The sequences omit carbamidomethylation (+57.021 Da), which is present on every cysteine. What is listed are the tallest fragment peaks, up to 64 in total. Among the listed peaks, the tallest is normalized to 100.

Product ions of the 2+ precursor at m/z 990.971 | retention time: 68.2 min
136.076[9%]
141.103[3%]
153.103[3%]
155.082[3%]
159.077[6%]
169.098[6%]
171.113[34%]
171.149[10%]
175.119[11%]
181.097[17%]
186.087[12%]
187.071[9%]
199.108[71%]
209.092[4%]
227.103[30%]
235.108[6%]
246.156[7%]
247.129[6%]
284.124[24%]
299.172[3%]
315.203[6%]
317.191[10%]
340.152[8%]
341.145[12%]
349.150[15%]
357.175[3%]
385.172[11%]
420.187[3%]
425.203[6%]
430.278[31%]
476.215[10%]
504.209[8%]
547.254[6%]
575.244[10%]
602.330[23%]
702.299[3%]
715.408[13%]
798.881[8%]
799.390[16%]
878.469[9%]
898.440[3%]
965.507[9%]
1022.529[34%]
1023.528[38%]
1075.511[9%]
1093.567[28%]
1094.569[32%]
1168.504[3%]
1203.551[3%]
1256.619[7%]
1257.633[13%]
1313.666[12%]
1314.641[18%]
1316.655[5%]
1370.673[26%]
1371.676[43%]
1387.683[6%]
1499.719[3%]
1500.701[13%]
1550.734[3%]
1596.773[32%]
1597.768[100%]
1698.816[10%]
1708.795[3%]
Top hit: GEPTPEGGYAGSYIGDLAAR (confidence 99%)
PTMs: none
Formula: C86H129N23O31
Calculated mass: 1979.9225 Da
Explained intensity: 48%
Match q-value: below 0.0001
Measured neutral mass: 1979.927 Da
Peaks accounted for:
136.076[9%] = immonium Y
141.103[3%] = unknown
153.103[3%] = unknown
155.082[3%] = unknown
159.077[6%] = a2
169.098[6%] = unknown
171.113[34%] = unknown
171.149[10%] = unknown
175.119[11%] = y1
181.097[17%] = unknown
186.087[12%] = unknown
187.071[9%] = b2
199.108[71%] = unknown
209.092[4%] = unknown
227.103[30%] = unknown
235.108[6%] = unknown
246.156[7%] = y2
247.129[6%] = unknown
284.124[24%] = b3
299.172[3%] = unknown
315.203[6%] = unknown
317.191[10%] = y3
340.152[8%] = unknown
341.145[12%] = internal PEGG
349.150[15%] = internal GGYA
357.175[3%] = a4
385.172[11%] = b4
420.187[3%] = unknown
425.203[6%] = internal EPTP
430.278[31%] = y4
476.215[10%] = unknown
504.209[8%] = internal PEGGY
547.254[6%] = unknown
575.244[10%] = internal PEGGYA
602.330[23%] = y6
702.299[3%] = unknown
715.408[13%] = y7
798.881[8%] = y16++
799.390[16%] = unknown
878.469[9%] = y8
898.440[3%] = unknown
965.507[9%] = y9
1022.529[34%] = y10
1023.528[38%] = y10 13C
1075.511[9%] = unknown
1093.567[28%] = y11
1094.569[32%] = y11 13C
1168.504[3%] = unknown
1203.551[3%] = unknown
1256.619[7%] = y12
1257.633[13%] = unknown
1313.666[12%] = y13
1314.641[18%] = unknown
1316.655[5%] = unknown
1370.673[26%] = y14
1371.676[43%] = unknown
1387.683[6%] = unknown
1499.719[3%] = y15
1500.701[13%] = unknown
1550.734[3%] = unknown
1596.773[32%] = y16
1597.768[100%] = unknown
1698.816[10%] = unknown
1708.795[3%] = unknown

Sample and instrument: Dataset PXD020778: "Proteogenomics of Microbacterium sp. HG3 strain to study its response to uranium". The sample was prepared from Microbacterium sp. Sample conditions: strain: HG3. Peptides were generated by digestion with trypsin. Data acquired on Q Exactive HF.